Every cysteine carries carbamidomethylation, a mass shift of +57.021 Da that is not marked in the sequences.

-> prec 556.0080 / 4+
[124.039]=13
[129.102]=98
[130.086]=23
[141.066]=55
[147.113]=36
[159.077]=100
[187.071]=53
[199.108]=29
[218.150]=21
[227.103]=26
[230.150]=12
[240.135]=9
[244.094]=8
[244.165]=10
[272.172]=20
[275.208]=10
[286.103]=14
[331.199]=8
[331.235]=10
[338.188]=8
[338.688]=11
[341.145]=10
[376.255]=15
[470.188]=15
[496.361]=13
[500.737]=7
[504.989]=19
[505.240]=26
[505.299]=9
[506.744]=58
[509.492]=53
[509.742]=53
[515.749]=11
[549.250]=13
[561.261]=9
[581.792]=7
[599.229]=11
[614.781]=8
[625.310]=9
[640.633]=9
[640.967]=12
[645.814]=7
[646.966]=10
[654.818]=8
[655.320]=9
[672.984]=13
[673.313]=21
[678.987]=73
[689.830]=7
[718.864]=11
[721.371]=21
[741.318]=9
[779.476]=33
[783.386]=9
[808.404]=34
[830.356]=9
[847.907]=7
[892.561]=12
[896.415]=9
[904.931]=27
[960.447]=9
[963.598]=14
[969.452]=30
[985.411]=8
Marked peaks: y1 = 147.113 | y2 = 275.208 | y3 = 376.255 | y4 = 505.299 | y6 = 721.371 | y7 = 808.404 | y11++ = 654.818 | y12++ = 718.864 | y13++ = 783.386 | y14++ = 847.907 | y15++ = 904.931 | y16++ = 969.452 | y17+++ = 678.987 | y17++++ = 509.492 | b2 = 187.071 | y1-H2O = 129.102 | y1-NH3 = 130.086 | y11-H2O++ = 645.814 | y15-NH3++ = 896.415 | y16-H2O++ = 960.447 | a2 = 159.077 | internal PEN = 341.145 | internal EPEN = 470.188 | internal PENEE = 599.229 | y17++++ isotope = 509.742 | y11++ isotope = 655.320
Proposed peptides:
#1 GEPENEEKEENKSSEETKK (prob. 99%)
Modifications: none; Precursor error: -0.0 ppm; Matched intensity: 56%; Bond coverage: 13 of 18; Protein: Heterochromatin protein 1-binding protein 3 (HP1BP3, Q5SSJ5); Position in protein: 98-116; Organism: Homo sapiens; Precursor neutral mass: 2220.003 Da; Stretches of unproven order: G1-E2, E9-K12, S14-E15

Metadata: The sample originates from Homo sapiens. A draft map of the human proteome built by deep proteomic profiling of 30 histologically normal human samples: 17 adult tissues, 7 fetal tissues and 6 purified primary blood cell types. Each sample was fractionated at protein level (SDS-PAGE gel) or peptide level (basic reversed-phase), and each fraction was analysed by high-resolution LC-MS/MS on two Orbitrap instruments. Recorded for this sample: clinical group: histologically normal; time: fetal; material: gut; extract: basic reversed-phase peptide fractionation; method: basic reversed-phase fractionation, LTQ Orbitrap Elite; fraction: 20. Digestion protease: trypsin. Precursor fragmentation: HCD.